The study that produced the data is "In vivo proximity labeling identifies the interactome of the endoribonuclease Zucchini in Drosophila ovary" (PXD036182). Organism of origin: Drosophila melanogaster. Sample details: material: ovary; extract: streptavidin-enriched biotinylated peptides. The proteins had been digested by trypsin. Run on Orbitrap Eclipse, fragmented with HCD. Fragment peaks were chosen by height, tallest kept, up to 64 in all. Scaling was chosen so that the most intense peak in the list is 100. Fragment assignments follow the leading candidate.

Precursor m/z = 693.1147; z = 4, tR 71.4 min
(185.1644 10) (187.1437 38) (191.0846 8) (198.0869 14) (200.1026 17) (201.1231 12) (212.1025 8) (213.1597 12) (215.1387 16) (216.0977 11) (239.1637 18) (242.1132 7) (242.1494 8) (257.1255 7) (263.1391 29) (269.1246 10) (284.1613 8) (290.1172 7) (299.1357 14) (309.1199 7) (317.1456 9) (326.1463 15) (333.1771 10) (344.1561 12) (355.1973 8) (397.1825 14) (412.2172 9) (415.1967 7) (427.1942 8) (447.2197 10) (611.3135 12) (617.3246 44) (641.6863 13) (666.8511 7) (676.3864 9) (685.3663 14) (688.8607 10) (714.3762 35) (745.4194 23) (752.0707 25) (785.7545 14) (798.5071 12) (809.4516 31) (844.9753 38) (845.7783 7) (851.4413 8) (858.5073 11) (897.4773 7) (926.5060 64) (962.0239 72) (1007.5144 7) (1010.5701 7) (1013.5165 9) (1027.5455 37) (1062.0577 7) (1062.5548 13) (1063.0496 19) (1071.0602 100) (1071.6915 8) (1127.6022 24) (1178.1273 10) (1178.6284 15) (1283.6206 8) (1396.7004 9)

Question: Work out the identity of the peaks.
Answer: 187.1437 is internal-TL-CO; 198.0869 is internal-AGS-H2O; 200.1026 is b3; 201.1231 is internal-LS; 215.1387 is internal-TL; 216.0977 is internal-AGS; 257.1255 is b4; 290.1172 is internal-SMA; 317.1456 is internal-GSAT; 326.1463 is b5-H2O; 333.1771 is y3; 344.1561 is b5; 397.1825 is b6-H2O; 415.1967 is b6; 447.2197 is y4; 611.3135 is b8-H2O; 617.3246 is y6; 641.6863 is y19 3+; 685.3663 is y20 3+; 688.8607 is p-NH3 4+; 714.3762 is y21 3+; 745.4194 is y7; 752.0707 is y22 3+; 785.7545 is y23 3+; 809.4516 is y16 2+; 844.9753 is y17 2+; 858.5073 is y8; 926.5060 is y18 2+; 962.0239 is y19 2+; 1027.5455 is y20 2+; 1062.0577 is y21-H2O 2+; 1062.5548 is y21-NH3 2+; 1063.0496 is y21-NH3 2+ iso1; 1071.0602 is y21 2+; 1127.6022 is y22 2+; 1178.1273 is y23 2+; 1178.6284 is y23 2+ iso1

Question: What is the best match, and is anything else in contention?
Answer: AGAGSATLSMAYAGARFAGSLLKGLNGEK, 0.99

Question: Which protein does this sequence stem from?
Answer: Malate dehydrogenase, mitochondrial (Mdh2, Q9VEB1), residues 242 to 270.

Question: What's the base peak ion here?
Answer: Peak m/z 1071.0602 -> y21 2+: the last 21 residues (SMAYAGARFAGSLLKGLNGEK), charge 2+.

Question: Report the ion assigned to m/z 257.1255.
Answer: m/z 257.1255 is assigned as b4, that is, the first 4 residues (AGAG), charge 1+.

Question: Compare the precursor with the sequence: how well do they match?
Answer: The computed m/z is 693.1143; the error is therefore +0.6 ppm.